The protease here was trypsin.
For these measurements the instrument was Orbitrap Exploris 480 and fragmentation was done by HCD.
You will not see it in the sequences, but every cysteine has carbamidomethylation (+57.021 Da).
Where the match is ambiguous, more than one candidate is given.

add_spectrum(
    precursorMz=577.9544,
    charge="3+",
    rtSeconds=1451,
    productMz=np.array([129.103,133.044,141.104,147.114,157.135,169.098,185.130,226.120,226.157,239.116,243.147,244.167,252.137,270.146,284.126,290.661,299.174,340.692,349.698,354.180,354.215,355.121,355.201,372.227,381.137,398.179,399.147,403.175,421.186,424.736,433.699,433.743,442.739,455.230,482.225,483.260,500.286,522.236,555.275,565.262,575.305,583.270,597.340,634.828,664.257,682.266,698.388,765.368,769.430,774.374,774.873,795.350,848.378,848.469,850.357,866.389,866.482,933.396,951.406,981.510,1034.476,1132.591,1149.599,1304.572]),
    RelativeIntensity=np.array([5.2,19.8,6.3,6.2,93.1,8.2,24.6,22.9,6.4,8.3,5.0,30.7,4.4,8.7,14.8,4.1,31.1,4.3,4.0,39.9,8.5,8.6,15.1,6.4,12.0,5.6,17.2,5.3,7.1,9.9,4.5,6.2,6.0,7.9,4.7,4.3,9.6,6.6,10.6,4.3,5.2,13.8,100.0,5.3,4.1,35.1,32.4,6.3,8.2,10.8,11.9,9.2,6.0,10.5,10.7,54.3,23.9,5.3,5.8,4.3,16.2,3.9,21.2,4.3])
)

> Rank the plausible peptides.
ALCTHPADPATPQQPK - 0.99

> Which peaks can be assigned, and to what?
* 129.10 = y1-H2O
* 133.04 = imm C(cam)
* 141.10 = int(PA-CO)
* 147.11 = y1
* 157.14 = a2
* 169.10 = int(PA)
* 185.13 = b2
* 226.12 = int(PQ)
* 226.16 = y2-H2O
* 239.12 = int(TH)
* 244.17 = y2
* 252.14 = int(PAT-H2O)
* 270.15 = int(PAT)
* 284.13 = int(PAD)
* 290.66 = y5-NH3 2+
* 299.17 = y5 2+
* 340.69 = y6-H2O 2+
* 349.70 = y6 2+
* 354.18 = int(PQQ)
* 354.22 = y3-H2O
* 355.20 = y3-NH3
* 372.23 = y3
* 381.14 = int(CTH-H2O)
* 399.15 = int(CTH)
* 421.19 = int(HPAD)
* 424.74 = y8-H2O 2+
* 433.70 = b8 2+
* 433.74 = y8 2+
* 455.23 = int(TPQQ)
* 482.23 = b9 2+
* 483.26 = y4-NH3
* 500.29 = y4
* 555.28 = a5
* 565.26 = b5-H2O
* 575.31 = y11 2+
* 583.27 = b5
* 597.34 = y5
* 634.83 = y12-H2O 2+
* 698.39 = y6
* 765.37 = y14-H2O 2+
* 769.43 = y7
* 774.37 = y14 2+
* 774.87 = y14 2+ iso1
* 848.38 = b8-H2O
* 848.47 = y8-H2O
* 866.39 = b8
* 866.48 = y8
* 981.51 = y9
* 1034.48 = b10
* 1149.60 = y11

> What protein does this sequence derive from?
(E3-independent) E2 ubiquitin-conjugating enzyme (LOC113508721, A0A7E5X590), residues 251 to 266.

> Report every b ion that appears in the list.
b2, b5, b8, b9 and b10.

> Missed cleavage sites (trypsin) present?
No missed cleavages.

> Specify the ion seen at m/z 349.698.
At m/z 349.698: y6 2+, corresponding to the last 6 residues (TPQQPK), charge 2+.